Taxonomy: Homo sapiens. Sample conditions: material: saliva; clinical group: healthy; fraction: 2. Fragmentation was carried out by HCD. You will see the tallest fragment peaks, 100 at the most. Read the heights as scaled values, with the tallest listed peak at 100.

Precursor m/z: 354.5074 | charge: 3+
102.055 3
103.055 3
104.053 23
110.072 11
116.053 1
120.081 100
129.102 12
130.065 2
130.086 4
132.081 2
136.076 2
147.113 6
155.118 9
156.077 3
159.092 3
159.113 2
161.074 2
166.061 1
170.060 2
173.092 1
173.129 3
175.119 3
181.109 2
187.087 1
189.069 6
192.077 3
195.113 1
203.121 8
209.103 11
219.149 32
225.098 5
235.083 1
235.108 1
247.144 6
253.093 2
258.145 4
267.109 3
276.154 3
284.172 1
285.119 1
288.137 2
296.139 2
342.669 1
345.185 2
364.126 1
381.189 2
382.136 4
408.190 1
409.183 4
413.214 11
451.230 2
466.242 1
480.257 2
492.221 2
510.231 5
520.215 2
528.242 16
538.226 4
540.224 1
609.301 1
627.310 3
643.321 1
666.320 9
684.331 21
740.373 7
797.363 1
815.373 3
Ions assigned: 147.113: y1 +K, 276.154: y2 +E, 413.214: y3 +H, 528.242: y4 +N(deam), 627.310: y5 +V, 684.331: y6 +G, 342.669: y6²⁺, 815.373: y7 +M, 408.190: y7²⁺, 247.144: b2 +FV, 129.102: y1-H2O, 130.086: y1-NH3, 258.145: y2-H2O, 510.231: y4-H2O, 609.301: y5-H2O, 666.320: y6-H2O, 797.363: y7-H2O, 219.149: a2, 161.074: int. MG-CO, 189.069: int. MG, 225.098: int. N(deam)H-CO, 253.093: int. N(deam)H, 267.109: int. HE, 288.137: int. VMG, 364.126: int. N(deam)HE-H2O, 382.136: int. N(deam)HE, 409.183: int. GVN(deam)H, 102.055: imm(E), 104.053: imm(M), 110.072: imm(H), 120.081: imm(F)
Peptide call: FVMGVN(deam)HEK, confident
PTMs: deamidation on N6
Chemical formula: C47H72N12O14S
Calculated monoisotopic mass: 1060.5012 Da
Mass error: -0.7 ppm
Bond coverage: 7 of 8
Measured neutral mass: 1060.500 Da